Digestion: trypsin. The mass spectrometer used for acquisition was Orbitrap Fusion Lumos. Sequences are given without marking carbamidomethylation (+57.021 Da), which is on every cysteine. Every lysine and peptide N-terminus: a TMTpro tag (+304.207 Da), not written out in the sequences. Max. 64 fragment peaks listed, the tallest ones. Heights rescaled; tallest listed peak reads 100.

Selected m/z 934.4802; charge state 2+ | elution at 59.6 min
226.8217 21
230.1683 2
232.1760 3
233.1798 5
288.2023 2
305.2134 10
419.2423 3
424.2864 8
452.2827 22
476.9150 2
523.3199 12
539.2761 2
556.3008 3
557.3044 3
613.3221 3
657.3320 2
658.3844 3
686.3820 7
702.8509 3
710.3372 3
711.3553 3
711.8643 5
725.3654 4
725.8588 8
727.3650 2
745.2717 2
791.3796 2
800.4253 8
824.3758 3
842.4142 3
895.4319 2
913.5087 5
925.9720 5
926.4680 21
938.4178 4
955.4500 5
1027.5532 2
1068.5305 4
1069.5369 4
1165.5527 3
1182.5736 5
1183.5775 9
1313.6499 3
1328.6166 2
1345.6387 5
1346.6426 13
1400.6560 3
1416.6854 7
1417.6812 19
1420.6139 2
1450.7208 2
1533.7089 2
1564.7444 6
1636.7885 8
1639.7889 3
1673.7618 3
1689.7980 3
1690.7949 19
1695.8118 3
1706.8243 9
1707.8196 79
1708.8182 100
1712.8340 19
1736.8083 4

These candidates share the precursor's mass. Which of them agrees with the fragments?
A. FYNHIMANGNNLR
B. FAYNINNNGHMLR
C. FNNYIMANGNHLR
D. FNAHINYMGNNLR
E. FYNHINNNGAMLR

Choice B (FAYNINNNGHMLR).

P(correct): 0.99
Interpreted peaks: y2+ 288.2023, whole tag 305.2134, y3+ 419.2423, a1+ 424.2864, b1+ 452.2827, b2+ 523.3199, y4-NH3+ 539.2761, y4+ 556.3008, y5+ 613.3221, a3+ 658.3844, b3+ 686.3820, y6-NH3+ 710.3372, b10++ 725.3654, y6+ 727.3650, b4+ 800.4253, y7-NH3+ 824.3758, b5+ 913.5087, precursor-NH3++ 925.9720, y8-NH3+ 938.4178, y8+ 955.4500, b6+ 1027.5532, y9+ 1068.5305, y9+ 13C 1069.5369, y10-NH3+ 1165.5527, y10+ 1182.5736, y11-NH3+ 1328.6166, y11+ 1345.6387, y12+ 1416.6854